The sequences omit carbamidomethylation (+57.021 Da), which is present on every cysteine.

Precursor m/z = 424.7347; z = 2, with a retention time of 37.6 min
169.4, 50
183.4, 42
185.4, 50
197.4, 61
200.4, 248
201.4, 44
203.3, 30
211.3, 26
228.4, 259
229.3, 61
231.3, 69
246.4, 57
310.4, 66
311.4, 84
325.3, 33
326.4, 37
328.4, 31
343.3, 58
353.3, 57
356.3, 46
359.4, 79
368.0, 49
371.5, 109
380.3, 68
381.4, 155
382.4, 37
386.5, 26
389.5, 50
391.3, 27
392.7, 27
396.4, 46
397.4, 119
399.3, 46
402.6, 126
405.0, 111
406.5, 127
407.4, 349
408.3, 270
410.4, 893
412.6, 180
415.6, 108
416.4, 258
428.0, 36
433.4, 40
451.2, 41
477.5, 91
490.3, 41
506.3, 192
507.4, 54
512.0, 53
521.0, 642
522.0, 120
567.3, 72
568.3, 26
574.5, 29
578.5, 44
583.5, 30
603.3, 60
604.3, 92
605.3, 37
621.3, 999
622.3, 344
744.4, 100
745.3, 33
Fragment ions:
- 246.4: y2 +AR
- 359.4: y3 +I
- 506.3: y4 +F
- 621.3: y5 +D
- 311.4: y5++
- 228.4: b2 +NL
- 343.3: b3 +D
- 490.3: b4 +F
- 604.3: y5-NH3
- 211.3: b2-NH3
- 325.3: b3-H2O
- 326.4: b3-NH3
- 200.4: a2
- 415.6: precursor-H2O++
- 507.4: y4 isotope
- 605.3: y5-NH3 isotope
- 622.3: y5 isotope
Peptide: NLDFIAR (prob. 0.99)
Chemical formula: C38H61N11O11
Calculated mass: 847.4552 Da
Precursor mass error: -0.4 ppm
Matched intensity: 35%
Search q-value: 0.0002
Observed mass: 847.455 Da
Order not shown by the fragments: N1-L2, A6-R7

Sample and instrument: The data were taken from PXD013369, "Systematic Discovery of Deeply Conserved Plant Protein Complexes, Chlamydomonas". The analysed material came from Chlamydomonas reinhardtii. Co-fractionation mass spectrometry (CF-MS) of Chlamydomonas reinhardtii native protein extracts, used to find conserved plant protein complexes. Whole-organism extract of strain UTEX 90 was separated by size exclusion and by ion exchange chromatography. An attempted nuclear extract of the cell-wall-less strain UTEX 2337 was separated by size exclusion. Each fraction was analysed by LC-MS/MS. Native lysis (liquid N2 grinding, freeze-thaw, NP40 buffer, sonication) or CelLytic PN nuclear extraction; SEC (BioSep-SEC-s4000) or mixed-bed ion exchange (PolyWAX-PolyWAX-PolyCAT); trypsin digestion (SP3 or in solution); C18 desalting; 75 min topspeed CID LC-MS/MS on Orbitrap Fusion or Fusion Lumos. Conditions of this sample: run type: fraction series; material: whole cells; fraction: 50. Enzymatic digestion was performed using trypsin. These are CID spectra. Fragments were measured at unit resolution, so match them within 0.5 m/z.